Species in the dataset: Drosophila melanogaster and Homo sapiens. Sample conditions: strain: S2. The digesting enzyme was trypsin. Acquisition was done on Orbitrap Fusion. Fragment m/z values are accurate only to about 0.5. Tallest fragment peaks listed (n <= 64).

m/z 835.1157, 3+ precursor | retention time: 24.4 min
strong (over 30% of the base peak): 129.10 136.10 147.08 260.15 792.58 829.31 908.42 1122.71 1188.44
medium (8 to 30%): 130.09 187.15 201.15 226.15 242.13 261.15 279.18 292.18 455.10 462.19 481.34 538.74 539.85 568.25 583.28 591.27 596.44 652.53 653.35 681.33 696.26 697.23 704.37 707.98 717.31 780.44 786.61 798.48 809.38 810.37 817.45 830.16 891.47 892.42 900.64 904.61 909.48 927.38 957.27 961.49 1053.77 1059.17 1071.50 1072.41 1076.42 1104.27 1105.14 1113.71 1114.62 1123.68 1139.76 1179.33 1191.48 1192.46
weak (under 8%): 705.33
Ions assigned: 147.08 y1 +K, 260.15 y2 +L, 462.19 y4 +SD, 704.37 y6 +IE, 961.49 y8 +KE, 481.34 y8 2+, 1076.42 y9 +D, 538.74 y9 2+, 1191.48 y10 +D, 596.44 y10 2+, 717.31 y12 2+ +QL, 798.48 y13 2+ +Y, 904.61 y15 2+ +LV, 1053.77 y18 2+ +GQL, 1104.27 y19 2+ +T, 1139.76 y20 2+ +A, 1188.44 y21 2+ +P, 792.58 y21 3+, 226.15 b2 +KP, 455.10 b5 +ATG, 583.28 b6 +Q, 292.18 b6 2+, 696.26 b7 +L, 809.38 b8 +L, 908.42 b9 +V, 1071.50 b10 +Y, 900.64 b16 2+, 957.27 b17 2+ +I, 1122.71 b20 2+ +ESD, 129.10 y1-H2O, 242.13 y2-H2O, 279.18 b3-H2O, 1113.71 b20-H2O 2+, 591.27 y5 or b11-H2O 2+, 891.47 b9-NH3 or b16-H2O 2+, 829.31 p-H2O 3+, 136.10 imm(Y), 697.23 b7 13C, 810.37 b8 13C, 909.48 b9 13C, 1072.41 b10 13C, 1192.46 y10 13C
Leading candidate: KPATGQLLVYQLDDKEIESDLK (99%)
PTMs: none
Formula: C111H183N27O38
Theoretical neutral mass: 2502.3217 Da
Error: +1.4 ppm
Precursor neutral mass: 2502.325 Da
Order not shown by the fragments: Q11-L12, K15-E16, S19-D20